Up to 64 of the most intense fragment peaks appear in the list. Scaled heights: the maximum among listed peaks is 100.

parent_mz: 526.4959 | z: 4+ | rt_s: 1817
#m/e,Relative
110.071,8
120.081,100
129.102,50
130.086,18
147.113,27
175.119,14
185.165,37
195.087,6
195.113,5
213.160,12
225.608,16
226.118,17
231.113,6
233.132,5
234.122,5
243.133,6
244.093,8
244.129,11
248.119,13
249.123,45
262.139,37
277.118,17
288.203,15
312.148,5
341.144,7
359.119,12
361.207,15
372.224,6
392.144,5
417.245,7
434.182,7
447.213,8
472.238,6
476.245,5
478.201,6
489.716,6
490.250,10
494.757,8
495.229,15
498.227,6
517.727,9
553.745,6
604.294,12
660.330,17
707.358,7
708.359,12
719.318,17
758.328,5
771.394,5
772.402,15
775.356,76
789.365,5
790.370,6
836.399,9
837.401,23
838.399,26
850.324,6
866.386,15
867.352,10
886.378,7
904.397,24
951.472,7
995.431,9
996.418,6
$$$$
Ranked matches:
1) KNN(deam)HQEDKIEFDNEVDK - likely
2) KN(deam)NHQEDKIEFDNEVDK - long shot
Neutral mass: 2101.954 Da
Fragment annotation (best match):
- H immonium, 110.071
- F immonium, 120.081
- y1-H2O+, 129.102
- y1-NH3+, 130.086
- y1+, 147.113
- b2-NH3+, 226.118
- IE internal, 243.133
- NE internal, 244.093
- y2-H2O+, 244.129
- b4++, 248.119
- EF-CO internal, 249.123
- y2+, 262.139
- EF internal, 277.118
- b5++, 312.148
- b3-NH3+, 341.144
- DNE internal, 359.119
- y3+, 361.207
- EFD internal, 392.144
- b7++, 434.182
- y4-H2O+, 472.238
- b4-NH3+, 478.201
- b8-NH3++, 489.716
- y4+, 490.250
- b4+, 495.229
- b8++, 498.227
- y5+, 604.294
- y6+, 719.318
- b7-NH3+, 850.324
- y7+, 866.386
- b7+, 867.352
- y8+, 995.431

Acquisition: Sample origin: Homo sapiens. The peptides come from proteins digested with trypsin. The fragments were produced by HCD.